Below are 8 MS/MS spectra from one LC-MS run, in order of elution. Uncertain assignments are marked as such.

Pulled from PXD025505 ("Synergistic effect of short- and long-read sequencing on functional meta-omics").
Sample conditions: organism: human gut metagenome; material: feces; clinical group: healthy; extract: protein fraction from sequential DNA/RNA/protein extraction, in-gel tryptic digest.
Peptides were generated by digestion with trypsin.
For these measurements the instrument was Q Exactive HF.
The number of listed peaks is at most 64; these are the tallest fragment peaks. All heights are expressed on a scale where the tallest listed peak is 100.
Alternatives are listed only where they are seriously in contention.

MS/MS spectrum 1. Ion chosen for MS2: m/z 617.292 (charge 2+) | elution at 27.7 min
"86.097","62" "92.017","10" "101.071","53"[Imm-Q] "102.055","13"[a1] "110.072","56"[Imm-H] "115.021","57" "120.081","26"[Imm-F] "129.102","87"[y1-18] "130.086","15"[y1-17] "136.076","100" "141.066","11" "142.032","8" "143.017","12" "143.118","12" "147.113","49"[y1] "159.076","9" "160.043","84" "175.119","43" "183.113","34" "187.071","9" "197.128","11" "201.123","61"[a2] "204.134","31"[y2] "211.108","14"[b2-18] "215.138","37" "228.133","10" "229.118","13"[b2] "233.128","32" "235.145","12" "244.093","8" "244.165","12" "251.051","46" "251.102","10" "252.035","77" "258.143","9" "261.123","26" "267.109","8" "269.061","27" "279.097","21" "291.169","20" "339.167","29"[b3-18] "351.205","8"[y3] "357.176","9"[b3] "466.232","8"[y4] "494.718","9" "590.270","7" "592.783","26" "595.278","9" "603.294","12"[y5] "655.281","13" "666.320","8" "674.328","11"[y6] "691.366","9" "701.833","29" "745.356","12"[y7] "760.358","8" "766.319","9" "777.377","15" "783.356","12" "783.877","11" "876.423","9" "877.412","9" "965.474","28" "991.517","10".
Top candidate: EVQMAAHDFGK with an M+1 precursor (confidence 99%)
Calculated monoisotopic mass: 1231.5656 Da; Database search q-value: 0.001

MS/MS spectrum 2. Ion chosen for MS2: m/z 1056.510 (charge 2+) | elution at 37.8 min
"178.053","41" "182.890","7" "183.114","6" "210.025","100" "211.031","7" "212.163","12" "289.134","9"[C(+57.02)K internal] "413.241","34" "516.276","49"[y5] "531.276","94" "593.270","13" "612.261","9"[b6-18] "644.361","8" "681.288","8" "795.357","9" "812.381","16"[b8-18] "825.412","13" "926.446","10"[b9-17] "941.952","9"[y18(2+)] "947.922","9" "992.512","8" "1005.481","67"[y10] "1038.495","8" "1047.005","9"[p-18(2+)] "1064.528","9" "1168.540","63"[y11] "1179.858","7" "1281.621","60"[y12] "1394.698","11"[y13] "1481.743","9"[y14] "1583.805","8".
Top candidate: EVADNTSILYGGSC(+57.02)KPSNAK with an M+1 precursor (confidence 90%)
Calculated monoisotopic mass: 2110.0001 Da; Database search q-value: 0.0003

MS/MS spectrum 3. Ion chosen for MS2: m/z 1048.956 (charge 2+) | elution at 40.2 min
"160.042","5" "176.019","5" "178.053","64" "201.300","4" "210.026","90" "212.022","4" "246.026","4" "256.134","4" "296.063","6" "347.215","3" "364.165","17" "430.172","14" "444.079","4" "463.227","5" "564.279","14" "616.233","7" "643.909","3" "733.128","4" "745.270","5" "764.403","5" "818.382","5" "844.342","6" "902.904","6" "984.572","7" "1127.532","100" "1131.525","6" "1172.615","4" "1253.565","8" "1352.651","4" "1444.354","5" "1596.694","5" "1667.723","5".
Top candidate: not identified

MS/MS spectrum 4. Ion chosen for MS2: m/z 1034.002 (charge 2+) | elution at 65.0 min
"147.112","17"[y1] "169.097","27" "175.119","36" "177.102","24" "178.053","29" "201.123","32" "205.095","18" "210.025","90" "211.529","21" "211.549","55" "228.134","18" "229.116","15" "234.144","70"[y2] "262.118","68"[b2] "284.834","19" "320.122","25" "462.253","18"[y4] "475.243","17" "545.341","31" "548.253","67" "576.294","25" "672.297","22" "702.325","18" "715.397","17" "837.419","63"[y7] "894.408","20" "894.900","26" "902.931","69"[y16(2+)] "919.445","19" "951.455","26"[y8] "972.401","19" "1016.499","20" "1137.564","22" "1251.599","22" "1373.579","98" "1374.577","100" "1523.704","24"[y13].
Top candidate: FNPALEEEGKNPFMLDSK with an M+1 precursor (confidence 90%)
Calculated monoisotopic mass: 2064.9826 Da; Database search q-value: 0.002

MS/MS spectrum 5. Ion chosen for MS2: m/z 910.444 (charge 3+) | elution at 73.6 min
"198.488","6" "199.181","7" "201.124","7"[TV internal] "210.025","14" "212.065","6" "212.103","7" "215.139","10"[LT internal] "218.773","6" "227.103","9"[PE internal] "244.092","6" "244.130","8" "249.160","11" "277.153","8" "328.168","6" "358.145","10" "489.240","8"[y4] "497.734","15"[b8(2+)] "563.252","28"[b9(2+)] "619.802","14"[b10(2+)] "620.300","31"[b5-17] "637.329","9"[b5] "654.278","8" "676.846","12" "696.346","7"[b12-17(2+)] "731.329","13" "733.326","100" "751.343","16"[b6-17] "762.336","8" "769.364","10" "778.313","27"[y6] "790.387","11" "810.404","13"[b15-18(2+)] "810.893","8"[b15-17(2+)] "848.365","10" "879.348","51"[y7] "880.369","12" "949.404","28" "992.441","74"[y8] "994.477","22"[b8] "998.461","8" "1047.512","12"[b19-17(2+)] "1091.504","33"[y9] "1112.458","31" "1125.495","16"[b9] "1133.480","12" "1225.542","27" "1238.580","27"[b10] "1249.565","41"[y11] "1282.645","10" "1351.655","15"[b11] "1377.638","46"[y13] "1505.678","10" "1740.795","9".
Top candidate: KIHEEMPEMLLGAGTVLTC(+57.02)EQADR with an M+1 precursor (confidence 90%)
Calculated monoisotopic mass: 2727.3030 Da; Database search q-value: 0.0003

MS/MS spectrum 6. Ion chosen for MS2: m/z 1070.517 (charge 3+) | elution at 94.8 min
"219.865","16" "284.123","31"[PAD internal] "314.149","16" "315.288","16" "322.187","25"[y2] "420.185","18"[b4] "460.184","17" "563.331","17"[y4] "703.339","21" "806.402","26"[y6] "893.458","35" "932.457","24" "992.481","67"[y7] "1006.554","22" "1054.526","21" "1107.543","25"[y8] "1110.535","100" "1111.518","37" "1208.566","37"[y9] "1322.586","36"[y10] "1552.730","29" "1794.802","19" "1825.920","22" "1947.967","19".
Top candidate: AYANQLWGDKLPADLGTANTDWQDQIFR with an M+2 precursor (confidence 30%) / AYANQ(+0.98)LWGDKLPADLGTANTDWQDQIFR with an M+1 precursor (confidence 25%) / AYANQLWGDKLPADLGTAN(+0.98)TDWQDQIFR with an M+1 precursor (confidence 25%) / AYAN(+0.98)QLWGDKLPADLGTANTDWQDQIFR with an M+1 precursor (confidence 10%)
The extra dalton could be deamidation or an isotope peak.

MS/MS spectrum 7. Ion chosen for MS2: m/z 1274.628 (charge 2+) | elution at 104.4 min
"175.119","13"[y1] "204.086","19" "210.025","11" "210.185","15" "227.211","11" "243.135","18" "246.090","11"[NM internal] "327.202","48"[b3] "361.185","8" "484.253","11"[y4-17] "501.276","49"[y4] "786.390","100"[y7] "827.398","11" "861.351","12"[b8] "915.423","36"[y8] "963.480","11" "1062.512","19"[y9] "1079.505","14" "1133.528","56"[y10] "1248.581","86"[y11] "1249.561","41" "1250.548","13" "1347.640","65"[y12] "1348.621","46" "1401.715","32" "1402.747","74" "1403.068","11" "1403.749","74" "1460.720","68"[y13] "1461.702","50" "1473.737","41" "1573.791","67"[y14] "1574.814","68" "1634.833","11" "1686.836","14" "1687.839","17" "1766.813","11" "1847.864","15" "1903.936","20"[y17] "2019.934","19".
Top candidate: VLNMADGC(+57.02)ILLVDAFEGPMPQTR with an M+1 precursor (confidence 99%)
Calculated monoisotopic mass: 2546.2331 Da; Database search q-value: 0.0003

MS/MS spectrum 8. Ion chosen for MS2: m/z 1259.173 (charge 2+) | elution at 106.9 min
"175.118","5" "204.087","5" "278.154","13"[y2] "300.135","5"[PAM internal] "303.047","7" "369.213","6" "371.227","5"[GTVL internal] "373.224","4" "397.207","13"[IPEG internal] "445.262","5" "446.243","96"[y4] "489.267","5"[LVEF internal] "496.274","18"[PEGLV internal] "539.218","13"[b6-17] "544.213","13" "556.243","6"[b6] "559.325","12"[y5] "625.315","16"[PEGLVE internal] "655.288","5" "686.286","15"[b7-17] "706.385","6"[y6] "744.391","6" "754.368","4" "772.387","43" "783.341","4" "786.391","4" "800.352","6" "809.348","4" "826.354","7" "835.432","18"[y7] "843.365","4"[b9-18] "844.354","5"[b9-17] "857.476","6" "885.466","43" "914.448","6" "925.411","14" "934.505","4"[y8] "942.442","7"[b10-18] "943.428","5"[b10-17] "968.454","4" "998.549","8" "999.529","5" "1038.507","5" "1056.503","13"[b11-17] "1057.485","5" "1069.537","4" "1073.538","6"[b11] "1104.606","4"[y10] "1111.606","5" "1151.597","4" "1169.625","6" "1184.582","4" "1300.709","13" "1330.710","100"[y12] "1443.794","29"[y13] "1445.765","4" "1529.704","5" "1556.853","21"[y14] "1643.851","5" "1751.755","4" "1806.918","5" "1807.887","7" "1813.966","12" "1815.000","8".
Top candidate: AAQGNNFGTVLIPEGLVEFIPAMK with an M+1 precursor (confidence 90%)
Calculated monoisotopic mass: 2515.3145 Da; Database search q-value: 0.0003